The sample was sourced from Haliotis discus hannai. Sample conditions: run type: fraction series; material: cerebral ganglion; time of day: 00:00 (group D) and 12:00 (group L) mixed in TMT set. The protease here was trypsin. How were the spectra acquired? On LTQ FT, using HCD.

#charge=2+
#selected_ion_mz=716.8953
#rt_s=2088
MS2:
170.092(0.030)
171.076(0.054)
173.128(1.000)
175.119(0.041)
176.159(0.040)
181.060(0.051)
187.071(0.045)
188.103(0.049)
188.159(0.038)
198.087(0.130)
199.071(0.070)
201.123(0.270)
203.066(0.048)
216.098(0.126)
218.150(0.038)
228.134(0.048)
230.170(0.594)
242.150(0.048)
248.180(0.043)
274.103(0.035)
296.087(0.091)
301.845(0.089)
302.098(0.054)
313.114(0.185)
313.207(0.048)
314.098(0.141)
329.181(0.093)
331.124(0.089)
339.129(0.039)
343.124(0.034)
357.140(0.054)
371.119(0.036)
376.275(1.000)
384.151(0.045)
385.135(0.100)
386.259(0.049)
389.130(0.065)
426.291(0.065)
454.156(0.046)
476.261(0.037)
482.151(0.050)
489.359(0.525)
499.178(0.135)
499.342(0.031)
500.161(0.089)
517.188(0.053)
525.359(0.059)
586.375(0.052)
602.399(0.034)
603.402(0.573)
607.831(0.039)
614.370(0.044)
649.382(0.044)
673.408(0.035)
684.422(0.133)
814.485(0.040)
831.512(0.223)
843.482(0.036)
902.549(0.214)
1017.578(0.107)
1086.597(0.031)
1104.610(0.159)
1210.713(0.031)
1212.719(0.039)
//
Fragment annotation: [(173.128, "a2"), (376.275, "y1"), (230.170, "whole tag"), (603.402, "y3"), (489.359, "y2"), (201.123, "b2"), (831.512, "y5"), (902.549, "y6"), (313.114, "int(QSD-H2O)"), (1104.610, "y8"), (198.087, "int(QS-H2O)"), (216.098, "int(QS)"), (1017.578, "y7"), (329.181, "b3"), (331.124, "int(QSD)"), (389.130, "int(SDAD)"), (302.098, "int(DAD)"), (586.375, "y3-NH3"), (188.103, "int(QS-CO)"), (228.134, "int(LN)"), (242.150, "int(IQ)"), (203.066, "int(SD)"), (187.071, "int(DA)"), (814.485, "y5-NH3"), (607.831, "y9-H2O++"), (274.103, "int(SDA)"), (1086.597, "y8-H2O")]
Interpretation: SIQSDADLNIK(+229.16)
Confidence: 99%
Modifications: a TMT 6/10/11-plex tag on K11; Molecular formula: C58[13C]4H106N15[15N]O22; Theoretical neutral mass: 1431.7772 Da; Matched intensity: 74%; Backbone bonds with an ion: 8 of 10; Source protein: Calmodulin-like protein 3 (A0A565DC68); Residues: 249-259